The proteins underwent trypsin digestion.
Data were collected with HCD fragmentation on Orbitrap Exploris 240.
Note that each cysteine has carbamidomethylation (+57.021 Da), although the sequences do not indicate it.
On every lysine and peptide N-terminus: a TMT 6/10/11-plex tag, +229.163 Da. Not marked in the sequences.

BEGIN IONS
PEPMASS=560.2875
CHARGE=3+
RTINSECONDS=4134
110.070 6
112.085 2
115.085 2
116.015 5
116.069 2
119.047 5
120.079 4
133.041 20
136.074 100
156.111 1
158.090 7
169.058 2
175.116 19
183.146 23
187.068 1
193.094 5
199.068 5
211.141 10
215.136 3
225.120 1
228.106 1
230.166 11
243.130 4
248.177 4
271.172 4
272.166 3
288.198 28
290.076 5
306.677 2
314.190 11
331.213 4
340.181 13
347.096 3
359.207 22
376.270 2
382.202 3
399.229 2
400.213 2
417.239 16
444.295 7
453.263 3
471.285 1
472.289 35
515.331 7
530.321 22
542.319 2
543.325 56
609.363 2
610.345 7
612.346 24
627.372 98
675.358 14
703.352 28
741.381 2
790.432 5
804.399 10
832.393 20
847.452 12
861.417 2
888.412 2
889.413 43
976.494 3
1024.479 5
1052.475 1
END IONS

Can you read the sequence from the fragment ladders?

The precursor's neutral mass is 1677.841 Da, given m/z 560.2875 and charge 3+.

y ladder (C-terminus first), start = water + proton (19.018):
y1 175.116: +156.098 = R
y2 288.198: +113.082 = L/I
y3 417.239: +129.041 = E
y4 530.321: +113.082 = L/I
y5 627.372: +97.051 = P
y6 790.432: +163.060 = Y
y7 847.452: +57.020 = G
y8 976.494: +129.042 = E
Interval from the last y ion to the full peptide (MH+): 702.35 = a gap that this step does not resolve

With a proton (1.007) as the starting point, the b ladder from the N-terminus reads:
b1 359.207: +358.200 = E with the terminal +229.16
b2 472.289: +113.082 = L/I
b3 543.325: +71.036 = A
b4 703.352: +160.027 = C(+57.02)
b5 832.393: +129.041 = E
b6 889.413: +57.020 = G
b7 1052.475: +163.062 = Y

The peptide that matches is ELACEGYPIELR, with a calculated mass of 1677.860 Da. Note that the steps do not separate L from I.

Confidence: near certain, 99%
Peak annotations: 112.085 (R-NH3 immonium), 133.041 (C(cam) immonium), 136.074 (Y immonium), 158.090 (y1-NH3), 169.058 (internal EG-H2O), 175.116 (y1), 183.146 (internal PI-CO), 187.068 (internal EG), 211.141 (internal PI), 215.136 (internal IE-CO), 225.120 (internal IE-H2O), 230.166 (whole tag), 243.130 (internal IE), 271.172 (y2-NH3), 288.198 (y2), 290.076 (internal CE), 314.190 (y5²⁺), 331.213 (a1), 340.181 (internal PIE), 347.096 (internal CEG), 359.207 (b1), 399.229 (y3-H2O), 400.213 (y3-NH3), 417.239 (y3), 444.295 (a2), 453.263 (internal PIEL), 472.289 (b2), 515.331 (a3), 530.321 (y4), 543.325 (b3), 609.363 (y5-H2O), 610.345 (y5-NH3), 627.372 (y5), 675.358 (a4), 703.352 (b4), 790.432 (y6), 804.399 (a5), 832.393 (b5), 847.452 (y7), 861.417 (a6), 889.413 (b6), 976.494 (y8), 1024.479 (a7), 1052.475 (b7)